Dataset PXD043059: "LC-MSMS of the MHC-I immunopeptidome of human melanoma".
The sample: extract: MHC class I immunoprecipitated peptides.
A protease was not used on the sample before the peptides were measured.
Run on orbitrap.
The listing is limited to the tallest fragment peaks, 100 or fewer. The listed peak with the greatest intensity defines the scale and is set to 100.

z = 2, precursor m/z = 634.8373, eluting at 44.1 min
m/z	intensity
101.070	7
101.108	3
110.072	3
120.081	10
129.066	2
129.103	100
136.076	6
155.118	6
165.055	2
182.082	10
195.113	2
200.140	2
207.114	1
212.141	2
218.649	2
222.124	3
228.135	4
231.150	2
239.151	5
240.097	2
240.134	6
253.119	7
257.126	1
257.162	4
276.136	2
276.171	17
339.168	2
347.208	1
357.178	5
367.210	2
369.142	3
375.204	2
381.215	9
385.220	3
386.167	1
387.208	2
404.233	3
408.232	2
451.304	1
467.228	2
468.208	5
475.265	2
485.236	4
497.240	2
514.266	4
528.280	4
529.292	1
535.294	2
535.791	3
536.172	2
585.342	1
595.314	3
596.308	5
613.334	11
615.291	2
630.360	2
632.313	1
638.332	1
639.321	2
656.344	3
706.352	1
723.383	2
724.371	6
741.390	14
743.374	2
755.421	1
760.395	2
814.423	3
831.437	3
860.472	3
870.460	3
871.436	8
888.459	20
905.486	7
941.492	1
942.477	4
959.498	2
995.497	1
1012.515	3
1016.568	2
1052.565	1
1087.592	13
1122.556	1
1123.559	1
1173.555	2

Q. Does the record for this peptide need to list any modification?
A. No, there is none to report.

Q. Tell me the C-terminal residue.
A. It is tyrosine (Y).

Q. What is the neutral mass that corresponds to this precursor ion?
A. The neutral mass is 1267.660 Da, from (m/z − 1.00728) × 2.

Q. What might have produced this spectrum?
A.
- KQQEVQFKAY (prob. 99%)

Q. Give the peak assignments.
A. imm. Q (101.070); a1 (101.108); imm. F (120.081); imm. Y (136.076); y1 (182.082); KA internal (200.140); VQ internal (228.135); b2-H2O (239.151); b2-NH3 (240.134); y2 (253.119); QQ internal (257.126); b2 (257.162); QF internal (276.136); FK internal (276.171); QEV-H2O internal (339.168); FKA internal (347.208); QEV internal (357.178); b3-H2O (367.210); VQF internal (375.204); y3 (381.215); b3 (385.220); QQE internal (386.167); QFK internal (404.233); QFKA internal (475.265); QQEV internal (485.236); b4-NH3 (497.240); b4 (514.266); y4 (528.280); b9-H2O(2+) (535.294); b9-NH3(2+) (535.791); a5 (585.342); b5-H2O (595.314); b5-NH3 (596.308); b5 (613.334); y5-NH3 (639.321); y5 (656.344); b6-H2O (723.383); b6-NH3 (724.371); b6 (741.390); y6 (755.421); a7 (860.472); b7-H2O (870.460); b7-NH3 (871.436); b7 (888.459); y8-NH3 (995.497); y8 (1012.515); b8 (1016.568); b9 (1087.592); y9-H2O (1122.556); y9-NH3 (1123.559)

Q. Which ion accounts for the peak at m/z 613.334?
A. The peak at m/z 613.334 is assigned to b5, which represents the first 5 residues (KQQEV), charge 1+.

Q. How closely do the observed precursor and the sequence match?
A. The computed m/z is 634.8353; the error is therefore +3.1 ppm.

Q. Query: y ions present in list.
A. y1, y2, y3, y4, y5, y6 and y8.